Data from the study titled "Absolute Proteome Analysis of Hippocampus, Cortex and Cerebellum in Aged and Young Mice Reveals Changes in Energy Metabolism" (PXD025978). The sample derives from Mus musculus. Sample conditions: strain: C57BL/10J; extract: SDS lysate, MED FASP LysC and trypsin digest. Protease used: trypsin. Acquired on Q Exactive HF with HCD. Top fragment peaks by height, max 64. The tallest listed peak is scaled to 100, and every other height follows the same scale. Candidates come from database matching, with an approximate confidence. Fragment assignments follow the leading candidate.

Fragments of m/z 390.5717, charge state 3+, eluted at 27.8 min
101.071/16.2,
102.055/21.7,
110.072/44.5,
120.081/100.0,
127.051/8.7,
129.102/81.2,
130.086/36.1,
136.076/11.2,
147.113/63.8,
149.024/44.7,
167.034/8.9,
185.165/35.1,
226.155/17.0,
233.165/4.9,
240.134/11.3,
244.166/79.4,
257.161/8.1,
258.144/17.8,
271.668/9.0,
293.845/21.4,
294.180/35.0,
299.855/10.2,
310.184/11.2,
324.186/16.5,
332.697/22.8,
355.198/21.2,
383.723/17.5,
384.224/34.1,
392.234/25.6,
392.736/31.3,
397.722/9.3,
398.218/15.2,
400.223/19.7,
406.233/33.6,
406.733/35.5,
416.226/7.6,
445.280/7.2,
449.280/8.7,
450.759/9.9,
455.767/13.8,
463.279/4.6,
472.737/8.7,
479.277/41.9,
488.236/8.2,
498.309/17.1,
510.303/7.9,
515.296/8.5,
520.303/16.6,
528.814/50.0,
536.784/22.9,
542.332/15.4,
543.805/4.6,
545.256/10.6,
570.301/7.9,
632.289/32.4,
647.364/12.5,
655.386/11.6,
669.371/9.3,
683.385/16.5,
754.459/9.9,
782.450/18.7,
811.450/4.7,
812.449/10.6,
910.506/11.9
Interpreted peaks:
147.113,y(1) +K
445.280,y(4) +GLQ
542.332,y(5) +P
271.668,y(5)++
479.277,y(9)++
528.814,y(10)++ +V
782.450,b(8)
129.102,y(1)-H2O
130.086,y(1)-NH3
257.161,y(2)-H2O
258.144,y(2)-NH3
520.303,y(10)-NH3++
510.303,b(5)-NH3
185.165,a(2)
754.459,a(8)
416.226,internal SRAT
101.071,Q immonium
Best match: IVSRATPGLQK [99%]
Calculated monoisotopic mass: 1168.6928 Da; Precursor mass error: +0.4 ppm; Explained intensity: 32%; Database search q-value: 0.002; From protein: Nuclear pore complex protein Nup107 (Nup107, Q8BH74); Location: 192-202; Organism: Mus musculus; Residues the ladder does not order: S3-T6, L9-Q10